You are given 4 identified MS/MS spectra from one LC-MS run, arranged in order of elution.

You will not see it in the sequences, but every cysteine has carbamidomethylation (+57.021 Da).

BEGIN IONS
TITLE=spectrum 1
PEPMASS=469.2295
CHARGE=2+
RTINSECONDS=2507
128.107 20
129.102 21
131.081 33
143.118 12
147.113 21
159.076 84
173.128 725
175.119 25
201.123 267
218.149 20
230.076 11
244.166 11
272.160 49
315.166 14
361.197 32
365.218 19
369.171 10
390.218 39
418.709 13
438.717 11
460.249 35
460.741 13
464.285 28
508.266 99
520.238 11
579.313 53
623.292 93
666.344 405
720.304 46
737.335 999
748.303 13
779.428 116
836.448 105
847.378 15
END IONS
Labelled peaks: 175.119 is y1; 361.197 is y2; 508.266 is y3; 623.292 is y4; 737.335 is y5; 369.171 is y5(2+); 418.709 is y6(2+); 201.123 is b2; 315.166 is b3; 720.304 is y5-NH3; 173.128 is a2; 230.076 is internal ND
Assignment: TVNDFWR
Confidence: almost certain, 99%
Elemental formula: C43H60N12O12 | Bond coverage: 6 of 6

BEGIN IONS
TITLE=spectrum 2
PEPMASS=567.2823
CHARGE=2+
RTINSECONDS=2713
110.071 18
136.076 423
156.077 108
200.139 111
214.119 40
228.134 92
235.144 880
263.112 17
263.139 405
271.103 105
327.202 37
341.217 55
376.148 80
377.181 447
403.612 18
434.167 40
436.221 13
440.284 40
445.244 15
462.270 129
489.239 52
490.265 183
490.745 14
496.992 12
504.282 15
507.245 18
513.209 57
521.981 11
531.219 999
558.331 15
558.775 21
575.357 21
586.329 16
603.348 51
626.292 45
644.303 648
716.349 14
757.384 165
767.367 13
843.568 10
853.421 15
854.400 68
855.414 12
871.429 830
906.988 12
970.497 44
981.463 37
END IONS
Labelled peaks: 156.077 is y1; 271.103 is y2; 434.167 is y3; 531.219 is y4; 644.303 is y5; 757.384 is y6; 871.429 is y7; 436.221 is y7(2+); 970.497 is y8; 263.139 is b2; 377.181 is b3; 490.265 is b4; 603.348 is b5; 513.209 is y4-H2O; 626.292 is y5-H2O; 853.421 is y7-H2O; 854.400 is y7-NH3; 235.144 is a2; 462.270 is a4; 575.357 is a5; 558.775 is prec-NH3(2+); 200.139 is internal NI-CO; 214.119 is internal VN; 228.134 is internal NI; 327.202 is internal VNI; 341.217 is internal NIL; 376.148 is internal PYD; 440.284 is internal VNIL; 110.071 is immonium H; 136.076 is immonium Y
Assignment: YVNILPYDH
Confidence: almost certain, 99%
Elemental formula: C54H76N12O15 | Bond coverage: 8 of 8

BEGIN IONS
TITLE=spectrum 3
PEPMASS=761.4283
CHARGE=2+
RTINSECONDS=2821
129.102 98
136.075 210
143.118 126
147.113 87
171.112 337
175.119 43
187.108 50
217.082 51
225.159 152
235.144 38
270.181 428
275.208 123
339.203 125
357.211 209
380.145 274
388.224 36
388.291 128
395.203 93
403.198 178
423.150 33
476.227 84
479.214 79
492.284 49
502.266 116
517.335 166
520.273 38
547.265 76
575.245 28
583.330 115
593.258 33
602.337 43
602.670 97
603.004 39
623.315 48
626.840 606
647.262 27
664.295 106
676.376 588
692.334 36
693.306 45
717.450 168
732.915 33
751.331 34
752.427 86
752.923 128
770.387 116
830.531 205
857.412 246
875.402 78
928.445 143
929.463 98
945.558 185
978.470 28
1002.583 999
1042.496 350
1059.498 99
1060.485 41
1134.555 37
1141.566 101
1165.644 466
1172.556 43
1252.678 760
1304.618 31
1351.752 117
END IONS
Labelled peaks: 147.113 is y1; 275.208 is y2; 388.291 is y3; 517.335 is y4; 717.450 is y6; 830.531 is y7; 945.558 is y8; 1002.583 is y9; 1165.644 is y10; 583.330 is y10(2+); 1252.678 is y11; 626.840 is y11(2+); 1351.752 is y12; 676.376 is y12(2+); 732.915 is y13(2+); 171.112 is b2; 270.181 is b3; 357.211 is b4; 520.273 is b5; 1134.555 is b11; 129.102 is y1-H2O; 339.203 is b4-H2O; 502.266 is b5-H2O; 143.118 is a2; 492.284 is a5; 752.427 is prec-H2O(2+); 752.923 is prec-NH3(2+); 187.108 is internal VS; 423.150 is internal SYGD; 136.075 is immonium Y
Assignment: GLVSYGDITVELKK
Confidence: almost certain, 99%
Elemental formula: C69H116N16O22 | Bond coverage: 12 of 13
Probably co-isolated: TDYVNASFIDGYR, charge 2, m/z 760.85; its peaks: 175.119 is y1; 217.082 is b2; 380.145 is b3; 395.203 is y3; 479.214 is b4; 593.258 is b5; 623.315 is y5; 664.295 is b6; 857.412 is y7; 928.445 is y8; 1042.496 is y9; 1141.566 is y10; 1304.618 is y11

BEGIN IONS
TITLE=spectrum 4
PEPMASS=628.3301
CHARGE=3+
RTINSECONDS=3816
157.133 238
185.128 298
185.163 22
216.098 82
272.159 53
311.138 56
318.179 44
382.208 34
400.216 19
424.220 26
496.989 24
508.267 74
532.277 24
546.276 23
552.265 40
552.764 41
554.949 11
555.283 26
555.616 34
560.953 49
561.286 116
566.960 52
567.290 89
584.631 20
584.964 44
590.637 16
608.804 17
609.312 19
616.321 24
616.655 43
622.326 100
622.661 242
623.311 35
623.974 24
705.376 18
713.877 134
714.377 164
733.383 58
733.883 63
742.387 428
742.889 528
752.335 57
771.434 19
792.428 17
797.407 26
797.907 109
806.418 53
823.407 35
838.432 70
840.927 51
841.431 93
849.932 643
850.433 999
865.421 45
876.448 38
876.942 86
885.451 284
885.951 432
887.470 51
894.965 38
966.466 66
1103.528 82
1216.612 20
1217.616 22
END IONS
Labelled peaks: 508.267 is y3; 752.335 is y5; 865.421 is y6; 966.466 is y7; 1103.528 is y8; 552.265 is y8(2+); 1216.612 is y9; 608.804 is y9(2+); 713.877 is y11(2+); 742.387 is y12(2+); 806.418 is y13(2+); 849.932 is y14(2+); 566.960 is y14(3+); 885.451 is y15(2+); 590.637 is y15(3+); 185.128 is b2; 272.159 is b3; 400.216 is b4; 733.383 is y12-H2O(2+); 733.883 is y12-NH3(2+); 797.407 is y13-H2O(2+); 797.907 is y13-NH3(2+); 840.927 is y14-H2O(2+); 876.448 is y15-H2O(2+); 876.942 is y15-NH3(2+); 382.208 is b4-H2O; 157.133 is a2; 622.326 is prec-H2O(3+); 622.661 is prec-NH3(3+); 216.098 is internal SQ; 552.764 is y8(2+) 13C; 567.290 is y14(3+) 13C; 714.377 is y11(2+) 13C; 742.889 is y12(2+) 13C; 841.431 is y14-H2O(2+) 13C; 850.433 is y14(2+) 13C; 885.951 is y15(2+) 13C; 1217.616 is y9 13C
Assignment: IASQGPLLHTIEDFWR
Confidence: almost certain, 99%
Elemental formula: C87H131N23O24 | Bond coverage: 11 of 15

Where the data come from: The sample analysed here came from Homo sapiens. Fragmentation used: HCD.